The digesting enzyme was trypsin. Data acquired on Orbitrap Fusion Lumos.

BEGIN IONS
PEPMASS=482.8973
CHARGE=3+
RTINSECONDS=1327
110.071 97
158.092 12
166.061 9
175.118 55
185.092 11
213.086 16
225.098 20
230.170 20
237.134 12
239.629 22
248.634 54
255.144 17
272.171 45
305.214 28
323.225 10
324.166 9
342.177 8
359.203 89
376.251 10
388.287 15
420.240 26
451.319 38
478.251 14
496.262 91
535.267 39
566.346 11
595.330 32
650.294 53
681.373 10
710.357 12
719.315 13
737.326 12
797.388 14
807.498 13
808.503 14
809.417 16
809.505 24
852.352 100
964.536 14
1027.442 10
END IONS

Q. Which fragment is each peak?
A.
- 175.12: y1
- 272.17: y2
- 359.20: y3
- 496.26: y4
- 248.63: y4^2
- 595.33: y5
- 710.36: y6
- 797.39: y7
- 1027.44: y9
- 420.24: b1
- 535.27: b2
- 650.29: b3
- 737.33: b4
- 852.35: b5
- 158.09: y1-17
- 255.14: y2-17
- 342.18: y3-17
- 478.25: y4-18
- 239.63: y4-18^2
- 719.32: b4-18
- 185.09: internal SP
- 225.10: internal HS
- 237.13: internal VH
- 324.17: internal VHS
- 110.07: immonium H
- 305.21: whole tag

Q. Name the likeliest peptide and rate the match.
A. [TMTpro]-DDDSDVHSPR, probability 0.99

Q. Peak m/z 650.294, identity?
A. m/z 650.294 is due to b3, that is, the first 3 residues (DDD), charge 1+.